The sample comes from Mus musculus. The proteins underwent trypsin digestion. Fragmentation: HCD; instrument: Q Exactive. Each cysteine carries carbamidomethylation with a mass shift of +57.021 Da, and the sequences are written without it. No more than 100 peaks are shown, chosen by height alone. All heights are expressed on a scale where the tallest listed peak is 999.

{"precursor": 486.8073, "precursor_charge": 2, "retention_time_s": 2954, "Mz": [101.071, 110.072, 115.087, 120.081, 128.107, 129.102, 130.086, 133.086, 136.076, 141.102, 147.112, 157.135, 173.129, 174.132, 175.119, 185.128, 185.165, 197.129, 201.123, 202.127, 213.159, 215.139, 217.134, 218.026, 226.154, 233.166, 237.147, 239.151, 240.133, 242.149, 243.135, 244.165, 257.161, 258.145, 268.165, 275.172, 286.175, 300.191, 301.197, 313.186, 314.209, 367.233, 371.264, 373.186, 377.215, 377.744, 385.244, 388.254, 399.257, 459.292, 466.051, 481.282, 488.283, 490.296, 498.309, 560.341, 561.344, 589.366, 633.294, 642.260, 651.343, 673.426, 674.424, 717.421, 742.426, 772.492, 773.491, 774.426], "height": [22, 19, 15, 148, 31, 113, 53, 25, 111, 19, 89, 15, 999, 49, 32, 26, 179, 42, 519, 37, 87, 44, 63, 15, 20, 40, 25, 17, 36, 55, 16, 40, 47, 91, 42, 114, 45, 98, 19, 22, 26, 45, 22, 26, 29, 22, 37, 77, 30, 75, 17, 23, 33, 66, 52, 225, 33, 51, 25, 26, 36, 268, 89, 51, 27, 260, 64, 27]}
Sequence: SLVLTALQK (firm, 99%)
Mods: none
Chemical formula: C44H81N11O13
Mass error: -1.5 ppm
Matched intensity: 77%
Species: Mus musculus
Precursor neutral mass: 971.600 Da
Peak annotations:
* 147.112 = y1 +K
* 275.172 = y2 +Q
* 388.254 = y3 +L
* 459.292 = y4 +A
* 560.341 = y5 +T
* 673.426 = y6 +L
* 772.492 = y7 +V
* 201.123 = b2 +SL
* 300.191 = b3 +V
* 129.102 = y1-H2O
* 130.086 = y1-NH3
* 257.161 = y2-H2O
* 258.145 = y2-NH3
* 377.744 = y7-H2O++
* 173.129 = a2
* 157.135 = int(AL-CO)
* 185.128 = int(AL)
* 185.165 = int(LV-CO)
* 197.129 = int(LT-H2O)
* 213.159 = int(LV)
* 215.139 = int(LT)
* 242.149 = int(LQ)
* 268.165 = int(LTA-H2O)
* 286.175 = int(LTA)
* 313.186 = int(ALQ)
* 314.209 = int(VLT)
* 385.244 = int(VLTA)
* 399.257 = int(LTAL)
* 101.071 = imm Q
* 174.132 = a2 M+1
* 202.127 = b2 M+1
* 301.197 = b3 M+1
* 561.344 = y5 M+1
* 674.424 = y6 M+1
* 773.491 = y7 M+1